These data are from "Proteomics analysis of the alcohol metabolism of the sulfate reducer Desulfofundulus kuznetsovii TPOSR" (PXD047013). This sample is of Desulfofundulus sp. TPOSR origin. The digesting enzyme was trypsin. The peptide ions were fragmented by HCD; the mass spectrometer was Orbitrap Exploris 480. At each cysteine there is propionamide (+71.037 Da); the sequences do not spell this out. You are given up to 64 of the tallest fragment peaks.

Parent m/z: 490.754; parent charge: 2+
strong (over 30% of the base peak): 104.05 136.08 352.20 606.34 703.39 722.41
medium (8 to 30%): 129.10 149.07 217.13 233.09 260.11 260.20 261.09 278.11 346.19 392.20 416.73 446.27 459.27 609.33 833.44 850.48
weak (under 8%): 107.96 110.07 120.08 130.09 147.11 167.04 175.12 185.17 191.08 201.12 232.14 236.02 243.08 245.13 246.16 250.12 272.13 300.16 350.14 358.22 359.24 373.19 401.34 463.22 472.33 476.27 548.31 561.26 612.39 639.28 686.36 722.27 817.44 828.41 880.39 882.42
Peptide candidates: {"YNPFLNGR": 0.99}
Mods: none
Formula: C45H65N13O12
Backbone bonds with an ion: 7 of 7
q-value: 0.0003
Source protein: Glyoxylase, beta-lactamase superfamily II (SAMN02745219_02307, A0A1M6IEQ9)
Residues the ladder does not order: none
Fragment matches: y1 +R = 175.12, y2 +G = 232.14, y3 +N = 346.19, y4 +L = 459.27, y5 +F = 606.34, y6 +P = 703.39, y6(2+) = 352.20, y7 +N = 817.44, b2 +YN = 278.11, y6-NH3 = 686.36, b2-H2O = 260.11, b2-NH3 = 261.09, a2 = 250.12, internal PF-CO = 217.13, internal PF = 245.13, internal PFL = 358.22, Imm-F = 120.08, Imm-Y = 136.08